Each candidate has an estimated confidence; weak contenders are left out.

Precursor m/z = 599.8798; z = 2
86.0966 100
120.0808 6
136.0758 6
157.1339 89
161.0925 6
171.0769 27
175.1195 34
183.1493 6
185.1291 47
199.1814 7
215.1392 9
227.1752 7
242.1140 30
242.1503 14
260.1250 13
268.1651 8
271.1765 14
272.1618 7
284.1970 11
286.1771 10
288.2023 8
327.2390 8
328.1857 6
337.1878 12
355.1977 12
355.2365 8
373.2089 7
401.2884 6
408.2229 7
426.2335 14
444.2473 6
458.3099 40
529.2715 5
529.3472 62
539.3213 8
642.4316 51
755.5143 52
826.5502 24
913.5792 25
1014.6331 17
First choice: ALTSALLAGLIR
Probability correct: 0.99
Other candidates: -
Mods: none | Chemical formula: C54H99N15O15 | Theoretical neutral mass: 1197.7445 Da | Precursor mass error: +0.4 ppm | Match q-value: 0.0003
Assigned peaks: imm. L/I (86.0966) | a(2) (157.1339) | y(5) (529.3472) | y(7) (755.5143) | y(6) (642.4316) | b(2) (185.1291) | y(4) (458.3099) | y(1) (175.1195) | internal TSA-H2O (242.1140) | y(9) (913.5792) | y(8) (826.5502) | y(10) (1014.6331) | internal LAG (242.1503) | b(5)-H2O (426.2335) | y(2)-NH3 (271.1765) | internal TSA (260.1250) | b(4)-H2O (355.1977) | internal GLI (284.1970) | b(3) (286.1771) | internal LT (215.1392) | b(6)-H2O (539.3213) | internal LLAG (355.2365) | b(3)-H2O (268.1651) | y(2) (288.2023) | internal SAL (272.1618) | internal LL-CO (199.1814) | internal LL (227.1752) | b(4) (373.2089) | b(5) (444.2473) | y(3) (401.2884)

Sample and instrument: Peptides were generated by digestion with trypsin. Acquisition: HCD on Q Exactive.